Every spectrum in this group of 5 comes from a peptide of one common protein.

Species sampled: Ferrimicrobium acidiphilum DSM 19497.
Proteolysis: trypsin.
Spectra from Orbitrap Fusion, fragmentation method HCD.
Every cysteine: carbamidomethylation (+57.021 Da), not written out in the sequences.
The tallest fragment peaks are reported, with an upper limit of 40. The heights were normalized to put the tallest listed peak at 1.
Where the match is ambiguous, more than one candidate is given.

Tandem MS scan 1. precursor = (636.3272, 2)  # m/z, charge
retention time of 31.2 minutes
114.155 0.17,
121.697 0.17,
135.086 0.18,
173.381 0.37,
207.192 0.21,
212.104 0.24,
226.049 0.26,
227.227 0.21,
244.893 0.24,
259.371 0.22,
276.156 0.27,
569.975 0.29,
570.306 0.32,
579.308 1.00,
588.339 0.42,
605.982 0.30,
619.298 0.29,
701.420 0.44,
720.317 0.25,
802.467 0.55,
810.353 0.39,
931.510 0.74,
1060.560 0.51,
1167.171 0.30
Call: NPEETLQALEK - near certain, 99%
Identified fragments:
114.155 0.17 = unknown,
121.697 0.17 = unknown,
135.086 0.18 = unknown,
173.381 0.37 = unknown,
207.192 0.21 = unknown,
212.104 0.24 = b(2),
226.049 0.26 = unknown,
227.227 0.21 = unknown,
244.893 0.24 = unknown,
259.371 0.22 = unknown,
276.156 0.27 = y(2),
569.975 0.29 = unknown,
570.306 0.32 = y(10)-H2O 2+,
579.308 1.00 = y(10) 2+,
588.339 0.42 = y(5),
605.982 0.30 = unknown,
619.298 0.29 = unknown,
701.420 0.44 = y(6),
720.317 0.25 = unknown,
802.467 0.55 = y(7),
810.353 0.39 = unknown,
931.510 0.74 = y(8),
1060.560 0.51 = y(9),
1167.171 0.30 = unknown

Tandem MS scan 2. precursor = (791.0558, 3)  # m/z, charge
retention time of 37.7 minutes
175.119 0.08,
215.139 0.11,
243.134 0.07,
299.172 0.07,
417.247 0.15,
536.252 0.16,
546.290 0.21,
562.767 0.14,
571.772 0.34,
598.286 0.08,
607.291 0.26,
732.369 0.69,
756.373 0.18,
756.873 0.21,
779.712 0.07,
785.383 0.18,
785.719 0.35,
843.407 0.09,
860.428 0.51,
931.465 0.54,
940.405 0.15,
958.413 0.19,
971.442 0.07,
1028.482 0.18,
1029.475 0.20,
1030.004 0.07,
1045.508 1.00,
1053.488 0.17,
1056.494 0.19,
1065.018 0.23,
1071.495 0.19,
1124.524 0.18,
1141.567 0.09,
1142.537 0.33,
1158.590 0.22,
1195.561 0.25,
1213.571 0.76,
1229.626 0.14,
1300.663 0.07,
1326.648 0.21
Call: ELADDREELAALNAQWQ[+0.9840]LER - near certain, 99%
Identified fragments:
175.119 0.08 = y(1),
215.139 0.11 = a(2),
243.134 0.07 = b(2),
299.172 0.07 = internal ALN,
417.247 0.15 = y(3),
536.252 0.16 = b(9) 2+,
546.290 0.21 = y(4),
562.767 0.14 = b(10)-H2O 2+,
571.772 0.34 = b(10) 2+,
598.286 0.08 = b(11)-H2O 2+,
607.291 0.26 = b(11) 2+,
732.369 0.69 = y(5),
756.373 0.18 = b(14) 2+,
756.873 0.21 = b(14) 2+ isotope,
779.712 0.07 = unknown,
785.383 0.18 = parent-NH3 3+,
785.719 0.35 = parent-NH3 3+ isotope,
843.407 0.09 = y(6)-NH3,
860.428 0.51 = y(6),
931.465 0.54 = y(7),
940.405 0.15 = b(8)-H2O,
958.413 0.19 = b(8),
971.442 0.07 = unknown,
1028.482 0.18 = y(8)-NH3,
1029.475 0.20 = unknown,
1030.004 0.07 = unknown,
1045.508 1.00 = y(8),
1053.488 0.17 = b(9)-H2O,
1056.494 0.19 = unknown,
1065.018 0.23 = y(18) 2+,
1071.495 0.19 = b(9),
1124.524 0.18 = b(10)-H2O,
1141.567 0.09 = y(9)-NH3,
1142.537 0.33 = b(10),
1158.590 0.22 = y(9),
1195.561 0.25 = b(11)-H2O,
1213.571 0.76 = b(11),
1229.626 0.14 = y(10),
1300.663 0.07 = y(11),
1326.648 0.21 = b(12)

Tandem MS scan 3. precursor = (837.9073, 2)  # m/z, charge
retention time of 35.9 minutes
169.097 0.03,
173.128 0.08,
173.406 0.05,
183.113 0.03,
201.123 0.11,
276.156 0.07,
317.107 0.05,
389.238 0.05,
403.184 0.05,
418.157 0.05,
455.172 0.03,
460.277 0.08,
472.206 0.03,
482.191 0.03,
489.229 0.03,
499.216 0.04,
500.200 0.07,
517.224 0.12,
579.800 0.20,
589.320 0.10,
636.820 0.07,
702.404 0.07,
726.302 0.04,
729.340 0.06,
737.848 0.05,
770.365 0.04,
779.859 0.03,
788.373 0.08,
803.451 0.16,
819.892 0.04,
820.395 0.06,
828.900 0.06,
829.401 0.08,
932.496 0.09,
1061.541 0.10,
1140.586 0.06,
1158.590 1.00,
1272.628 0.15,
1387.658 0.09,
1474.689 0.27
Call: VTSDNPEETLQ[+0.9840]ALEK - near certain, 99%
Identified fragments:
169.097 0.03 = unknown,
173.128 0.08 = a(2),
173.406 0.05 = unknown,
183.113 0.03 = b(2)-H2O,
201.123 0.11 = b(2),
276.156 0.07 = y(2),
317.107 0.05 = internal SDN,
389.238 0.05 = y(3),
403.184 0.05 = b(4),
418.157 0.05 = internal TSDN,
455.172 0.03 = unknown,
460.277 0.08 = y(4),
472.206 0.03 = unknown,
482.191 0.03 = unknown,
489.229 0.03 = a(5),
499.216 0.04 = b(5)-H2O,
500.200 0.07 = b(5)-NH3,
517.224 0.12 = b(5),
579.800 0.20 = y(10) 2+,
589.320 0.10 = y(5),
636.820 0.07 = y(11) 2+,
702.404 0.07 = y(6),
726.302 0.04 = b(7)-NH3,
729.340 0.06 = y(13)-NH3 2+,
737.848 0.05 = y(13) 2+,
770.365 0.04 = unknown,
779.859 0.03 = y(14)-NH3 2+,
788.373 0.08 = y(14) 2+,
803.451 0.16 = y(7),
819.892 0.04 = unknown,
820.395 0.06 = unknown,
828.900 0.06 = parent-H2O 2+,
829.401 0.08 = parent-NH3 2+,
932.496 0.09 = y(8),
1061.541 0.10 = y(9),
1140.586 0.06 = y(10)-H2O,
1158.590 1.00 = y(10),
1272.628 0.15 = y(11),
1387.658 0.09 = y(12),
1474.689 0.27 = y(13)

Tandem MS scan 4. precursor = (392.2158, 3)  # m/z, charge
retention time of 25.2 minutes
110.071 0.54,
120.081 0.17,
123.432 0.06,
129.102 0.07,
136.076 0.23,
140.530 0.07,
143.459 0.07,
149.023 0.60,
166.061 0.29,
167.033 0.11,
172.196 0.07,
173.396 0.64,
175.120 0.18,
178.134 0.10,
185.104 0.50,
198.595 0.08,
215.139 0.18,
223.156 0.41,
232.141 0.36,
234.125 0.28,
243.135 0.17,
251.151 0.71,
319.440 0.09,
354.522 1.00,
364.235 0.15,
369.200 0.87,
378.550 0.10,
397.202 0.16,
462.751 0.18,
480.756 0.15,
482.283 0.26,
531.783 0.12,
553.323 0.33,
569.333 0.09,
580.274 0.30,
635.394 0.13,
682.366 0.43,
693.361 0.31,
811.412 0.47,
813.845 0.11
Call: LHIEEALHGR - near certain, 99%
Identified fragments:
110.071 0.54 = immonium H,
120.081 0.17 = unknown,
123.432 0.06 = unknown,
129.102 0.07 = unknown,
136.076 0.23 = unknown,
140.530 0.07 = unknown,
143.459 0.07 = unknown,
149.023 0.60 = unknown,
166.061 0.29 = unknown,
167.033 0.11 = unknown,
172.196 0.07 = unknown,
173.396 0.64 = unknown,
175.120 0.18 = y(1),
178.134 0.10 = unknown,
185.104 0.50 = y(3) 2+,
198.595 0.08 = unknown,
215.139 0.18 = internal IE-CO,
223.156 0.41 = a(2),
232.141 0.36 = y(2),
234.125 0.28 = unknown,
243.135 0.17 = internal IE,
251.151 0.71 = b(2),
319.440 0.09 = unknown,
354.522 1.00 = y(9) 3+,
364.235 0.15 = b(3),
369.200 0.87 = y(3),
378.550 0.10 = unknown,
397.202 0.16 = y(7)-H2O 2+,
462.751 0.18 = y(8) 2+,
480.756 0.15 = unknown,
482.283 0.26 = y(4),
531.783 0.12 = unknown,
553.323 0.33 = y(5),
569.333 0.09 = unknown,
580.274 0.30 = unknown,
635.394 0.13 = unknown,
682.366 0.43 = y(6),
693.361 0.31 = b(6),
811.412 0.47 = y(7),
813.845 0.11 = unknown

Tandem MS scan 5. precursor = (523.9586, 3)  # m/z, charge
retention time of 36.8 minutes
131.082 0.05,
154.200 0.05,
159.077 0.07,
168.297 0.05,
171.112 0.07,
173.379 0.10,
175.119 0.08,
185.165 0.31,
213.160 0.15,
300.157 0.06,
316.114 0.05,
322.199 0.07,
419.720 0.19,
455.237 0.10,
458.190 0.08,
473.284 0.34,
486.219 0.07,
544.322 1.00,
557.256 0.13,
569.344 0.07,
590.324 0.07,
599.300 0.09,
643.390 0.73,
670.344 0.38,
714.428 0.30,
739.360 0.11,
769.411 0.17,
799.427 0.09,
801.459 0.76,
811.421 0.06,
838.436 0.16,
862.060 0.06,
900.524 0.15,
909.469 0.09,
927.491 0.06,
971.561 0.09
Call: VIGQ[+0.9840]EAAVSAVANAIR - very likely, 95%
Identified fragments:
131.082 0.05 = internal SA-CO,
154.200 0.05 = unknown,
159.077 0.07 = internal SA,
168.297 0.05 = unknown,
171.112 0.07 = internal IG,
173.379 0.10 = unknown,
175.119 0.08 = y(1),
185.165 0.31 = a(2),
213.160 0.15 = b(2),
300.157 0.06 = internal IGQ[+0.9840],
316.114 0.05 = internal GQ[+0.9840]E,
322.199 0.07 = y(6) 2+,
419.720 0.19 = unknown,
455.237 0.10 = unknown,
458.190 0.08 = unknown,
473.284 0.34 = y(4),
486.219 0.07 = unknown,
544.322 1.00 = y(5),
557.256 0.13 = unknown,
569.344 0.07 = unknown,
590.324 0.07 = unknown,
599.300 0.09 = b(6),
643.390 0.73 = y(6),
670.344 0.38 = b(7),
714.428 0.30 = y(7),
739.360 0.11 = unknown,
769.411 0.17 = b(8),
799.427 0.09 = unknown,
801.459 0.76 = y(8),
811.421 0.06 = unknown,
838.436 0.16 = b(9)-H2O,
862.060 0.06 = unknown,
900.524 0.15 = y(9),
909.469 0.09 = b(10)-H2O,
927.491 0.06 = unknown,
971.561 0.09 = y(10)

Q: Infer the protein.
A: Chaperone protein ClpB (clpB, A0A0D8FVV8).

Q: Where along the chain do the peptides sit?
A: VTSDNPEETLQALEK (137-151), NPEETLQALEK (141-151), ELADDREELAALNAQWQLER (435-454), LHIEEALHGR (551-560), VIGQEAAVSAVANAIR (561-576).

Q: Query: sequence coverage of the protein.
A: The protein has 826 residues and they cover 61 of them (7%).